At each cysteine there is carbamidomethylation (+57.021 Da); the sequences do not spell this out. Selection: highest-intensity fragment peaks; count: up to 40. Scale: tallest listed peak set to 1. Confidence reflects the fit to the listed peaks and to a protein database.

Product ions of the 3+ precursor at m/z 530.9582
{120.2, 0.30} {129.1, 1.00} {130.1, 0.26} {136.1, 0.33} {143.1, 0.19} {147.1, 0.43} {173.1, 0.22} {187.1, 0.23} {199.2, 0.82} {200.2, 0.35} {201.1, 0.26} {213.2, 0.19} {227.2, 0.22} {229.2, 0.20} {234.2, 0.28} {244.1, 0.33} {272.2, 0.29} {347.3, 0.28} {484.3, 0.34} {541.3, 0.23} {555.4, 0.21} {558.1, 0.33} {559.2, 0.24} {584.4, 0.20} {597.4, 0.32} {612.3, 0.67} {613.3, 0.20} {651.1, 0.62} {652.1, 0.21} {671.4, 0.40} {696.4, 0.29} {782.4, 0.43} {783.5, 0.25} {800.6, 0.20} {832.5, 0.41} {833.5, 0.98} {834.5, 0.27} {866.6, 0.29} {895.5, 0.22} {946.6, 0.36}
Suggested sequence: RDPDGALGLVIAHEK
Estimated probability: 98%
Modifications: none
Elemental formula: C69H115N21O22
Error: +0.1 ppm
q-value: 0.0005
Protein: PDZ domain-containing protein (A0A913X8C2)
Residues: 179-193
Measured neutral mass: 1589.853 Da
Residues whose order the peaks leave open: R1-D2, P3-G5, I11-E14
Assignments:
{120.2, 0.30}(n/a) {129.1, 1.00}(a1 or y1-H2O) {130.1, 0.26}(n/a) {136.1, 0.33}(n/a) {143.1, 0.19}(n/a) {147.1, 0.43}(y1) {173.1, 0.22}(n/a) {187.1, 0.23}(n/a) {199.2, 0.82}(n/a) {200.2, 0.35}(n/a) {201.1, 0.26}(n/a) {213.2, 0.19}(n/a) {227.2, 0.22}(n/a) {229.2, 0.20}(n/a) {234.2, 0.28}(n/a) {244.1, 0.33}(a2) {272.2, 0.29}(b2) {347.3, 0.28}(n/a) {484.3, 0.34}(y4 or b4) {541.3, 0.23}(b5) {555.4, 0.21}(n/a) {558.1, 0.33}(n/a) {559.2, 0.24}(n/a) {584.4, 0.20}(n/a) {597.4, 0.32}(y5) {612.3, 0.67}(b6) {613.3, 0.20}(b6 M+1) {651.1, 0.62}(n/a) {652.1, 0.21}(n/a) {671.4, 0.40}(n/a) {696.4, 0.29}(y6) {782.4, 0.43}(b8) {783.5, 0.25}(b8 M+1) {800.6, 0.20}(n/a) {832.5, 0.41}(n/a) {833.5, 0.98}(n/a) {834.5, 0.27}(n/a) {866.6, 0.29}(y8) {895.5, 0.22}(b9) {946.6, 0.36}(n/a)

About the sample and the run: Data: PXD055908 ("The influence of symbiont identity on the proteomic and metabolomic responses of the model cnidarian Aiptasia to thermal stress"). Species: Exaiptasia diaphana. Sample conditions: material: host tissue fraction (symbionts removed). Cleaved with trypsin. Instrument used: Orbitrap Fusion Lumos. Fragmentation used: HCD. Fragment tolerance: 0.5 m/z.